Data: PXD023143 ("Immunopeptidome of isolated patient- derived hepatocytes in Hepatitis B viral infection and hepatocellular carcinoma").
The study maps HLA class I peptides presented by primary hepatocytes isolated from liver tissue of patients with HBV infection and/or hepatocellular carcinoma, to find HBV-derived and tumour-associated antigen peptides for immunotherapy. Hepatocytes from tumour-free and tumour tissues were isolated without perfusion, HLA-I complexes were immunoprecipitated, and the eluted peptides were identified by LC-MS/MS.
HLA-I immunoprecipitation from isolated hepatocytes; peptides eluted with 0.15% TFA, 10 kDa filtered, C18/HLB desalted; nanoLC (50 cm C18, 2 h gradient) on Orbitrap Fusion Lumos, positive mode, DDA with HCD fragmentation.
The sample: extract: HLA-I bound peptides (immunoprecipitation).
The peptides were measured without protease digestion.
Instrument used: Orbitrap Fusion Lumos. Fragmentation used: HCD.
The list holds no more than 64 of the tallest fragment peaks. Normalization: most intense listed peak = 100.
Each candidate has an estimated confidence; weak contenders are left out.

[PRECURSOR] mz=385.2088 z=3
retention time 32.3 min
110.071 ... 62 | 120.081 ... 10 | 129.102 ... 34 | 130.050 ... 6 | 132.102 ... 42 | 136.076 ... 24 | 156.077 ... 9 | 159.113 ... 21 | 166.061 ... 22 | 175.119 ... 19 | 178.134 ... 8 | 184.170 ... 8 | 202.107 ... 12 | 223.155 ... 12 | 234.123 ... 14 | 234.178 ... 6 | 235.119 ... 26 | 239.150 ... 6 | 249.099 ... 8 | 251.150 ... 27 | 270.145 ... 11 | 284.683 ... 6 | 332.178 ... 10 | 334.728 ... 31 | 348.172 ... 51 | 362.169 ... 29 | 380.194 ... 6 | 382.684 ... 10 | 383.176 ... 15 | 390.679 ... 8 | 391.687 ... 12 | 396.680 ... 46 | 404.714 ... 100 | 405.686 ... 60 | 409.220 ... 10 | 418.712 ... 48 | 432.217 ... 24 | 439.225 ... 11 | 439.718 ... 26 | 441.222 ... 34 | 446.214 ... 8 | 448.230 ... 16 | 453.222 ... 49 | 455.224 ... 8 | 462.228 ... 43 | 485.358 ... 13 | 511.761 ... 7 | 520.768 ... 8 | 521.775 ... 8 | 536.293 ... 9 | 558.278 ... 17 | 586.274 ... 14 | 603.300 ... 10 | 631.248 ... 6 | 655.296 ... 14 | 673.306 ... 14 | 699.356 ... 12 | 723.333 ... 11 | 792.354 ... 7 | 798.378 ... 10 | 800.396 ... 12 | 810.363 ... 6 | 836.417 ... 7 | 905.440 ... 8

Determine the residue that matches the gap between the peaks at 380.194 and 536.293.
The peaks are 156.099 apart, matching arginine (R) with residue mass 156.101.

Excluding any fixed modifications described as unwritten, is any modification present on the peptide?
No modification to report.

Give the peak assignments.
y1 +L 132.102
y8 2+ 520.768
b2 +IH 251.150
b3 +E 380.194
b4 +R 536.293
b5 +Y 699.356
b6 +H 836.417
b6 2+ 418.712
b7 2+ +S 462.228
b8 2+ +V 511.761
b7-H2O 905.440
b7-H2O 2+ 453.222
a2 223.155
internal HERY 586.274
imm(H) 110.071
imm(Y) 136.076

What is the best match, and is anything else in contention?
- IHERYHSVL [very strong]

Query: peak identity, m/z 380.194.
The ion b3 accounts for m/z 380.194: the first 3 residues (IHE), charge 1+.

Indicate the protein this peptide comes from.
D-amino-acid oxidase (DAO, P14920), residues 19 to 27.

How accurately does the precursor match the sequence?
Compared with the calculated m/z (385.2086), the error amounts to +0.5 ppm.

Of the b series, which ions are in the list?
b2, b3, b4, b5, b6, b7 and b8.